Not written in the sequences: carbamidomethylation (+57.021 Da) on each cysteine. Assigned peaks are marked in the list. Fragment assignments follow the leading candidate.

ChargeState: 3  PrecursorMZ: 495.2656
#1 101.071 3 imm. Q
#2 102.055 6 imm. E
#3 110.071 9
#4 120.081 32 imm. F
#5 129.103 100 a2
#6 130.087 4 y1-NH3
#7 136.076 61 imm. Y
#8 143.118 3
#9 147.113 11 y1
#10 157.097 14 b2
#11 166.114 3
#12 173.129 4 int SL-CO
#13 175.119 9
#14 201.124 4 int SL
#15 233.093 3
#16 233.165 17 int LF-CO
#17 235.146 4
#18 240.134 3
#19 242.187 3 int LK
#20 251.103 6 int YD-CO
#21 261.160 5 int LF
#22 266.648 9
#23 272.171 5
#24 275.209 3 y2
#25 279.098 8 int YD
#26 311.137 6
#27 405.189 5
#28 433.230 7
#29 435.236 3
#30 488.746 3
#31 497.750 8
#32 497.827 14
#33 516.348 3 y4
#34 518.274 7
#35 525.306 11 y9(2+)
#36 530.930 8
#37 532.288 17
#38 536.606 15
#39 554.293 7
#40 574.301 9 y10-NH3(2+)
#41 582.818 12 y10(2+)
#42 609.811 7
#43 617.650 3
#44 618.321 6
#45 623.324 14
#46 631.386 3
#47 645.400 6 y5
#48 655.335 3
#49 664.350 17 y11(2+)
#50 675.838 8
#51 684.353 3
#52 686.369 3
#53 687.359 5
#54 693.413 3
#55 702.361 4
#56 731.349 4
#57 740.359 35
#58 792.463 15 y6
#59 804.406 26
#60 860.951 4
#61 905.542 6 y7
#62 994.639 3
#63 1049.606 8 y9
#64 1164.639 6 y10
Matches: {"GVYDGSLFEQLKK": "99%"}
Modified residues: none
Elemental formula: C68H106N16O21
Precursor error: +2.1 ppm
Order not fixed by the main ion series: G1-V2, G5-S6, Q10-L11

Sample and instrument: The sample: material: tempeh; extract: SDS lysate, S-Trap tryptic peptides. For digestion, trypsin was used. These are HCD spectra acquired on Orbitrap Exploris 480.